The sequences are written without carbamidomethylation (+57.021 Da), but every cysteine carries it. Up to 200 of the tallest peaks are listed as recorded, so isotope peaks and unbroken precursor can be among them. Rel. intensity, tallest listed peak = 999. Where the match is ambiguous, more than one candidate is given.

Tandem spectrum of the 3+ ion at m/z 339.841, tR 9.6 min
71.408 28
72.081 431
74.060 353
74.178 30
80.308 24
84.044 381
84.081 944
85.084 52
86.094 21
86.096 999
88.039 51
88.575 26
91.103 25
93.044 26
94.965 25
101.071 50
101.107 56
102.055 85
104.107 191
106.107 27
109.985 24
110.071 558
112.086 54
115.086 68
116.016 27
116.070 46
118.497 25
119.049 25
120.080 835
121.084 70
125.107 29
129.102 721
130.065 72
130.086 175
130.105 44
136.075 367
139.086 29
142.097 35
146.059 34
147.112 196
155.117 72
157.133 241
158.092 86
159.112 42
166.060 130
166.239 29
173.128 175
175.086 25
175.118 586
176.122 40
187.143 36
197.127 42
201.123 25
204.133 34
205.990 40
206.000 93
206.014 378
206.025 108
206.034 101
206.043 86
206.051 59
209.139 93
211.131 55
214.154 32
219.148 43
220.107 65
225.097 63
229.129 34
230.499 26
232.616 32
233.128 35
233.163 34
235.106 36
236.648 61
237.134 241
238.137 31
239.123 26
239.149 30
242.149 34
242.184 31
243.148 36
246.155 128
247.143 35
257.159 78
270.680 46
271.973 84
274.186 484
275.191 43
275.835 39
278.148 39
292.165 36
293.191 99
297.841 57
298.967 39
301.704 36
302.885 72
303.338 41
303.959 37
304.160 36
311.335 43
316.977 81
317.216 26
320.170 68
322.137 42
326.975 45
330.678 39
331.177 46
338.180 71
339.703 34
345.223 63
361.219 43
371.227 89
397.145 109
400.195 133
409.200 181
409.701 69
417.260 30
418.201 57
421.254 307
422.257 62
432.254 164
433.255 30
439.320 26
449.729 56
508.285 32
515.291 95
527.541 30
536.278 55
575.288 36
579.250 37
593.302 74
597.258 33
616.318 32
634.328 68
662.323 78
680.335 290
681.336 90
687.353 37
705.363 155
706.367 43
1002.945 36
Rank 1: TVHSGDFVR
Est. probability: 0.99
Mods: none | Formula: C44H68N14O14 | Calculated mass: 1016.5039 Da | Bonds covered: 7 of 8 | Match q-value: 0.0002 | Taxon: Mus musculus | Precursor neutral mass: 1016.501 Da | Order not fixed by the main ion series: T1-V2
Annotated peaks:
y1 +R	175.118
y2 +V	274.186
y3 +F	421.254
y3 2+	211.131
y4 +D	536.278
y5 +G	593.302
y6 +S	680.335
y7 2+ +H	409.200
b2 +TV	201.123
b3 +H	338.180
b6 +SGD	597.258
y1-NH3	158.092
y2-NH3	257.159
y5-H2O	575.288
y6-H2O	662.323
y7-H2O 2+	400.195
y8-H2O 2+	449.729
b3-H2O	320.170
b5-H2O 2+	232.616
b6-H2O	579.250
a1	74.060
a2	173.128
int(HSGD)	397.145
Imm-V	72.081
Imm-D	88.039
Imm-H	110.071
Imm-R-NH3	112.086
Imm-F	120.080
Imm-F isotope	121.084
y1 isotope	176.122
y2 isotope	275.191
y7 2+ isotope	409.701
y3 isotope	422.257
y6 isotope	681.336

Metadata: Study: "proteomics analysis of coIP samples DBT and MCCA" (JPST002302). Sample from Mus musculus. The sample: genotype: wild type; treatment: anti-DBT antibody pull-down. Peptides were generated by digestion with trypsin. Instrument used: Q Exactive. Fragmentation used: HCD.